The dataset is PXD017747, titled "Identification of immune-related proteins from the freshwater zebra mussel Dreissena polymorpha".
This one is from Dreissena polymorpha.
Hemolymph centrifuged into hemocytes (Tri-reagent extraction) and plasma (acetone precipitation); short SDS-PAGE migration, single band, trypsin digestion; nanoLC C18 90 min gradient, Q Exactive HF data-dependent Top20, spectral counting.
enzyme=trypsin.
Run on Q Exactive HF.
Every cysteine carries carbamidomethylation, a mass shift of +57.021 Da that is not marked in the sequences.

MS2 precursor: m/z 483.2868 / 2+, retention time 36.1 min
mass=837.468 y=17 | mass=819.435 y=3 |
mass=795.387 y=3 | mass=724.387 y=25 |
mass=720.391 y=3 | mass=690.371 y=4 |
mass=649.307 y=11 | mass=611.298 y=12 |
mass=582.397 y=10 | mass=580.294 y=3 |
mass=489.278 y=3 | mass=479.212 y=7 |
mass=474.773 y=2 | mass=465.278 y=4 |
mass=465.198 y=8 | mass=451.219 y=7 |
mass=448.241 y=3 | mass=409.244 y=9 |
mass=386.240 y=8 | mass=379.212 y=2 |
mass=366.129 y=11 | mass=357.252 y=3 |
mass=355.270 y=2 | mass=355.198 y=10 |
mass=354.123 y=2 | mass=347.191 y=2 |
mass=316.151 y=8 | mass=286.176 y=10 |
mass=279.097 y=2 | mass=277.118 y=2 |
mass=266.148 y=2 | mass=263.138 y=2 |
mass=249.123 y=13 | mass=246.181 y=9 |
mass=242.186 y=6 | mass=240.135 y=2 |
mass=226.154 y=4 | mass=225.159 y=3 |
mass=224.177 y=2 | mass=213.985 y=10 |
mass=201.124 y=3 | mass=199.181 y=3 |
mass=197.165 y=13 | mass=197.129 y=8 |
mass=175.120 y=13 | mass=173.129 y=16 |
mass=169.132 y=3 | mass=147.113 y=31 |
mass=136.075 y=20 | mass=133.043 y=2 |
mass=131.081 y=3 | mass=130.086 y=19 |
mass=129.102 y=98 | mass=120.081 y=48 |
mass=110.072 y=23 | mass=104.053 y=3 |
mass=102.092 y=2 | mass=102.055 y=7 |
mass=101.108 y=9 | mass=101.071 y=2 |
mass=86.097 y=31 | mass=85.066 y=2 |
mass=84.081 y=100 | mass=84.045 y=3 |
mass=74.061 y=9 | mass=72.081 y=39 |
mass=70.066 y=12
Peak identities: y1 = 147.113; y2 = 246.181; y3 = 409.244; y5 = 611.298; y6 = 724.387; y7 = 837.468; b2 = 242.186; b3 = 355.270; b6 = 720.391; y1-H2O = 129.102; y1-NH3 = 130.086; b2-H2O = 224.177; b2-NH3 = 225.159; a1 = 101.108; prec-NH3++ = 474.773; int. ISD = 316.151; int. SDY = 366.129; int. SDYV = 465.198; int. ISDY = 479.212; immonium V = 72.081; immonium K-NH3 = 84.081; immonium L/I = 86.097; immonium Y = 136.075
Sequence: KLISDYVK, probability 99%
Modifications: none
Monoisotopic mass: 964.5593 Da
Precursor error: -0.3 ppm
Explained intensity: 61%
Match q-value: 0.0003
Protein: Uncharacterized protein (DPMN_145644, A0A9D4J1D9)
Residues: 196-203
Measured neutral mass: 964.559 Da